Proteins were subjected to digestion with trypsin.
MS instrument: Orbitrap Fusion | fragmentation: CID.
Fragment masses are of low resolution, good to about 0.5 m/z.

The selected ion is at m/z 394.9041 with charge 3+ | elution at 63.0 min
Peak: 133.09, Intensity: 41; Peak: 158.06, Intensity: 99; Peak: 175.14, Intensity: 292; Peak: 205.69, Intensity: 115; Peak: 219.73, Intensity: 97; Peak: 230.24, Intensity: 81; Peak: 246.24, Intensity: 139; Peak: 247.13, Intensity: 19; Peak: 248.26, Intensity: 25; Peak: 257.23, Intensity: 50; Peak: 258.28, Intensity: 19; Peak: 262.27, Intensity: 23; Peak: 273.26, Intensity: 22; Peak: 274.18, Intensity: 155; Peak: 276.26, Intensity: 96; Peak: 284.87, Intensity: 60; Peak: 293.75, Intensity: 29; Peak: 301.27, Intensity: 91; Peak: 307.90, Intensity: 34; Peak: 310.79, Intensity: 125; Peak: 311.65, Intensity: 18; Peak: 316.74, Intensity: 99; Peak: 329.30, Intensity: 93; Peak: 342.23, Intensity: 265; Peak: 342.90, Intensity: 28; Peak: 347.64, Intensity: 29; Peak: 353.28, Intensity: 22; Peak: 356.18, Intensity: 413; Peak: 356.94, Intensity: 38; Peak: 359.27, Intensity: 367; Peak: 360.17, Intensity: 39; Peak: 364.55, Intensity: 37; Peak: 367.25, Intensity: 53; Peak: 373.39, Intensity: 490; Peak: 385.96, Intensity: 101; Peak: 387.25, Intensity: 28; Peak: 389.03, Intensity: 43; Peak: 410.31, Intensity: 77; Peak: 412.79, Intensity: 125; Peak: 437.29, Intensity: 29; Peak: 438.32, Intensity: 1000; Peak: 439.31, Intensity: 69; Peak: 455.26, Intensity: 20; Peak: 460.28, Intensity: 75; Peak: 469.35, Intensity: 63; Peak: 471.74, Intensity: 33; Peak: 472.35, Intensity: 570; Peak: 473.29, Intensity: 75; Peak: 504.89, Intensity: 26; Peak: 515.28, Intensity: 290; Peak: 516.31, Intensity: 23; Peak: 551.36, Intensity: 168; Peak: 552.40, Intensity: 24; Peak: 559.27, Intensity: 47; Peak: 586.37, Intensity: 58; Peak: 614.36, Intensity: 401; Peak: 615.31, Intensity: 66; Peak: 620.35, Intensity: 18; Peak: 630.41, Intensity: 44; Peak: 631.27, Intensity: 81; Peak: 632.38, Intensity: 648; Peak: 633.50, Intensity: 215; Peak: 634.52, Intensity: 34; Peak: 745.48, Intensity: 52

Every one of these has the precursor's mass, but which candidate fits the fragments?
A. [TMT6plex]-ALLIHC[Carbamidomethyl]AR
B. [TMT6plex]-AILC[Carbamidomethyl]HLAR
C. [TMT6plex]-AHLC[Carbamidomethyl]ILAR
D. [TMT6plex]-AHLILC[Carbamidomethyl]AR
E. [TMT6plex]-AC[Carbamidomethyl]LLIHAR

The answer is [TMT6plex]-AHLC[Carbamidomethyl]ILAR, option C. The b and y ions that match come to 6 for A, 8 for B, 17 for C, 14 for D and 6 for E.

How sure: almost certain, 99%
Labelled peaks: 438.32 = b2+ | 632.38 = y5+ | 472.35 = y4+ | 373.39 = y6++ | 356.18 = b4++ | 359.27 = y3+ | 175.14 = y1+ | 342.23 = y3-NH3+ | 633.50 = y5+ M+1 | 551.36 = b3+ | 246.24 = y2+ | 412.79 = b5++ | 158.06 = y1-NH3+ | 316.74 = y5++ | 219.73 = b2++ | 276.26 = b3++ | 301.27 = b1+ | 410.31 = a2+ | 473.29 = y4+ M+1 | 439.31 = b2+ M+1 | 469.35 = b6++ | 745.48 = y6+ | 360.17 = y3+ M+1 | 504.89 = b7++ | 552.40 = b3+ M+1 | 273.26 = a1+